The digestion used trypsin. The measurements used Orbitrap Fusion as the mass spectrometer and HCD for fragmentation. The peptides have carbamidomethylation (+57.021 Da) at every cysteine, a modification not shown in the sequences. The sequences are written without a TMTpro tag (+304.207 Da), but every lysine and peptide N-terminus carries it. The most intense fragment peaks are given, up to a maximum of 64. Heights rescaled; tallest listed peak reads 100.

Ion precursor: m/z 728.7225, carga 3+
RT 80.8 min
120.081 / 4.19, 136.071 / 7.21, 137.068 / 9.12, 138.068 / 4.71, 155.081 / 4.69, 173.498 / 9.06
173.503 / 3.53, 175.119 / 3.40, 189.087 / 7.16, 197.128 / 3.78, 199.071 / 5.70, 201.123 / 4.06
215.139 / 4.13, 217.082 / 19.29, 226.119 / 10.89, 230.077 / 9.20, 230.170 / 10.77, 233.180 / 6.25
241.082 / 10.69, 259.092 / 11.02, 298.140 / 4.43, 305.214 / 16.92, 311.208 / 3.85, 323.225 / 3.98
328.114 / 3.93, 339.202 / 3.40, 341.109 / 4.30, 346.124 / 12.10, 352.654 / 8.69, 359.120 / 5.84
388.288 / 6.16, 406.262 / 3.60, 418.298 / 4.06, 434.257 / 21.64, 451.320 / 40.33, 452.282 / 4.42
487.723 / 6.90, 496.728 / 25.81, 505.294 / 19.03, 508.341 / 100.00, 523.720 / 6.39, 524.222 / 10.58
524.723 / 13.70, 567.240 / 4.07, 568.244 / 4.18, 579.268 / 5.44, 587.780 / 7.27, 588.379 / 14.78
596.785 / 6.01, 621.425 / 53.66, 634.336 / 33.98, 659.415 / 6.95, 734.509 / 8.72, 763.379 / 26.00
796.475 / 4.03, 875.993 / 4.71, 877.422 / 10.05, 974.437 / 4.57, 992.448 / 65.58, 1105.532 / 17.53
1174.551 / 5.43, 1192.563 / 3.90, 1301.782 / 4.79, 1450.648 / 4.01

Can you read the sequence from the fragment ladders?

Precursor at m/z 728.7225 and 3+, hence neutral mass 2183.146 Da.

y ions read from the C-terminal end; the starting point is water plus a proton (19.018):
y1 451.320: +432.302 = K(+304.21)
y2 508.341: +57.021 = G
y3 621.425: +113.084 = L/I
y4 734.509: +113.084 = L/I
From the final y ion to the whole peptide (MH+): 1449.64 = unidentified residues

The b ions, taken from the N-terminus, build up from a proton (1.007):
b1 434.257: +433.250 = E with the terminal +304.21
b2 505.294: +71.037 = A
b3 634.336: +129.042 = E
b4 763.379: +129.043 = E
b5 877.422: +114.043 = N
b6 992.448: +115.026 = D
b7 1105.532: +113.084 = L/I
b8 1192.563: +87.031 = S
b10 1450.648: +258.085 = perhaps E + E

Result: EAEENDLS[258.085]LLGK, incomplete where a mass is shown. Any L could be I.

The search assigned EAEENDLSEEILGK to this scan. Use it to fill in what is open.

EE weighs 258.085, for the gap of 258.085.
The peptide's calculated mass is 2183.145 Da.

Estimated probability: 99%
What each peak is:
y1	451.320
y2	508.341
y3	621.425
y4	734.509
b1	434.257
b2	505.294
b3	634.336
b4	763.379
b5	877.422
b6	992.448
b7	1105.532
b8	1192.563
b10	1450.648
b6-H2O	974.437
b8-H2O	1174.551
a1	406.262
int(SE-CO)	189.087
int(SE-H2O)	199.071
int(LS)	201.123
int(SE)	217.082
int(ND)	230.077
int(EE-H2O)	241.082
int(EE)	259.092
int(SEE-H2O)	328.114
int(END-H2O)	341.109
int(SEE)	346.124
int(END)	359.120
tag ion	305.214